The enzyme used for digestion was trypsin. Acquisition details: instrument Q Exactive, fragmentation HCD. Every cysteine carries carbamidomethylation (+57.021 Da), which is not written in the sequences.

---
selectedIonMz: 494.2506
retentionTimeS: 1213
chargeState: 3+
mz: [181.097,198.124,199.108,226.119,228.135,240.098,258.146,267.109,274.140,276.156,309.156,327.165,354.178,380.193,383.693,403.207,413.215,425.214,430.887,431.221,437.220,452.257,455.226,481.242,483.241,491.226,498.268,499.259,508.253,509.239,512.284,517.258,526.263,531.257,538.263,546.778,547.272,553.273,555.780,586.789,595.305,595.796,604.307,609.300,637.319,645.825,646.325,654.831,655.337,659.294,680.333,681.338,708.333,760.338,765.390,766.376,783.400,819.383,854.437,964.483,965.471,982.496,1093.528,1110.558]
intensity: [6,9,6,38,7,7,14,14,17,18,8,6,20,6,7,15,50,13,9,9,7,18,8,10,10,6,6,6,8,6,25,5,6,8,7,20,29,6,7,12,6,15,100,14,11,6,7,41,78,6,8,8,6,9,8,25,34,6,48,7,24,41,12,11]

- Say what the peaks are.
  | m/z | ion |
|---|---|
| 276.156 | y2 +EK |
| 413.215 | y3 +H |
| 512.284 | y4 +V |
| 655.337 | y5 +E[+14.0157] |
| 783.400 | y6 +Q |
| 854.437 | y7 +A |
| 982.496 | y8 +Q |
| 1110.558 | y9 +Q |
| 555.780 | y9^2+ |
| 604.307 | y10^2+ +P |
| 403.207 | y10^3+ |
| 654.831 | y11^2+ +T |
| 274.140 | b3 +TAT |
| 258.146 | y2-H2O |
| 765.390 | y6-H2O |
| 766.376 | y6-NH3 |
| 383.693 | y6-NH3^2+ |
| 964.483 | y8-H2O |
| 965.471 | y8-NH3 |
| 483.241 | y8-NH3^2+ |
| 1093.528 | y9-NH3 |
| 546.778 | y9-H2O^2+ |
| 547.272 | y9-NH3^2+ |
| 595.305 | y10-H2O^2+ |
| 595.796 | y10-NH3^2+ |
| 645.825 | y11-H2O^2+ |
| 646.325 | y11-NH3^2+ |
| 681.338 | y12-H2O^2+ |
| 481.242 | b5-H2O |
| 609.300 | b6-H2O |
| 680.333 | b7-H2O |
| 181.097 | TP-H2O internal |
| 198.124 | PQ-CO internal |
| 199.108 | TP internal |
| 226.119 | PQ internal |
| 267.109 | HE internal |
| 309.156 | TPQ-H2O internal |
| 327.165 | TPQ internal |
| 354.178 | PQQ internal |
| 380.193 | E[+14.0157]VH internal |
| 425.214 | PQQA internal |
| 455.226 | TPQQ internal |
| 508.253 | QE[+14.0157]VH internal |
| 509.239 | E[+14.0157]VHE internal |
| 553.273 | PQQAQ internal |

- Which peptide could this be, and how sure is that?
  TATPQQAQE[+14.0157]VHEK (0.90)